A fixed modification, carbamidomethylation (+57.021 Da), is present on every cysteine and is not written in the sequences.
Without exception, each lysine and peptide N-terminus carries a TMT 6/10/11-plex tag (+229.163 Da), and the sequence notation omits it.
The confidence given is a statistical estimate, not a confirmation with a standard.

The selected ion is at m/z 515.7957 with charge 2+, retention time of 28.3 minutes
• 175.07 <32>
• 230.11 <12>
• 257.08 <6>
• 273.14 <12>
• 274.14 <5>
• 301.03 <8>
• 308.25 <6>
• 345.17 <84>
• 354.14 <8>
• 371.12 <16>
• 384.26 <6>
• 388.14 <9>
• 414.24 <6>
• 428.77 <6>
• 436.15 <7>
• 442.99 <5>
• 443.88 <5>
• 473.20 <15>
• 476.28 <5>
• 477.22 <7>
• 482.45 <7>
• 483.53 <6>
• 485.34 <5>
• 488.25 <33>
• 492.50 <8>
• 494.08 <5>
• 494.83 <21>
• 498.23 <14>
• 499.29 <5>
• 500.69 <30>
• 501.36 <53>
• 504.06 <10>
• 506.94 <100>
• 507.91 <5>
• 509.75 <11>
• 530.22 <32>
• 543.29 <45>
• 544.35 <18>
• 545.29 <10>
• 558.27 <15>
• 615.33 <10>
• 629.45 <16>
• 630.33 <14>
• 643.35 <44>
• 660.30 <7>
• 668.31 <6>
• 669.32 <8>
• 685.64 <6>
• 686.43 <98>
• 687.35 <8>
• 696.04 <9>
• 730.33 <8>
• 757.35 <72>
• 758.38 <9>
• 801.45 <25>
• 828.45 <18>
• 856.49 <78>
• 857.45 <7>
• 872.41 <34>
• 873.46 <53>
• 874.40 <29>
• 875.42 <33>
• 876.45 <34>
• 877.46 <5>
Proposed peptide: DQGINVR, near certain, 99%
Modified residues: only the fixed ones | Chemical formula: C40[13C]4H76N13[15N]O14 | Monoisotopic mass: 1029.5770 Da | Precursor mass error: -0.1 ppm | Cleavages seen: 6 of 6 | From protein: Epsin-2 (Epn2, Q8CHU3) | Location: 118-124 | Measured neutral mass: 1029.577 Da | Order taken from the database: none
Peak labels:
175.07: y1
274.14: y2
388.14: y3
501.36: y4
558.27: y5
686.43: y6
345.17: b1
473.20: b2
530.22: b3
643.35: b4
757.35: b5
856.49: b6
257.08: y2-NH3
371.12: y3-NH3
668.31: y6-H2O
669.32: y6-NH3
615.33: a4
828.45: a6
506.94: prec-H2O 2+
687.35: y6 13C
758.38: b5 13C
857.45: b6 13C

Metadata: The sample material stems from Mus musculus. Proteolytic enzyme: trypsin. Tandem mass spectra were obtained on Orbitrap Fusion Lumos by means of CID fragmentation. Fragment tolerance: 0.5 m/z.